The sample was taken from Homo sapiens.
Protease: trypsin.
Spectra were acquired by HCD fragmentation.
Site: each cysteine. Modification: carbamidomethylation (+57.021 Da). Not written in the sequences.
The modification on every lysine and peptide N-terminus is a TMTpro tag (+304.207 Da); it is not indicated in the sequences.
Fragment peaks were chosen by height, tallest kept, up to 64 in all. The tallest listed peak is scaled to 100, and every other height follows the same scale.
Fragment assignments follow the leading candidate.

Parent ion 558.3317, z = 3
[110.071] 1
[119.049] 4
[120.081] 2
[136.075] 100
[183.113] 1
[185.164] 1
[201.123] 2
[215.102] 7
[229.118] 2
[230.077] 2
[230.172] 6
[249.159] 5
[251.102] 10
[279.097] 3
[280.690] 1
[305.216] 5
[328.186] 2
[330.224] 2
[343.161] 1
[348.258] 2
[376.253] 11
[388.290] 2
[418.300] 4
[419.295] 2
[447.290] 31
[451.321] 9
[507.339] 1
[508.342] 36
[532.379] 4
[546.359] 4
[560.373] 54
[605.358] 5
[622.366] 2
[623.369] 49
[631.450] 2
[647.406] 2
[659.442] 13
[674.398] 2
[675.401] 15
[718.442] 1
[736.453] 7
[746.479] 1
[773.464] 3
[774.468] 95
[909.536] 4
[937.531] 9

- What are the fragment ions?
  451.321 = y1 +K, 508.342 = y2 +G, 623.369 = y3 +D, 736.453 = y4 +L, 376.253 = b1 +A, 447.290 = b2 +A, 560.373 = b3 +L, 659.442 = b4 +V, 774.468 = b5 +D, 937.531 = b6 +Y, 605.358 = y3-H2O, 718.442 = y4-H2O, 348.258 = a1, 419.295 = a2, 532.379 = a3, 631.450 = a4, 746.479 = a5, 909.536 = a6, 201.123 = int. LD-CO, 215.102 = int. VD, 229.118 = int. LD, 251.102 = int. DY-CO, 279.097 = int. DY, 328.186 = int. LVD, 136.075 = immonium Y, 305.216 = intact tag

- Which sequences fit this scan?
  {"AALVDYLDGK": 0.99}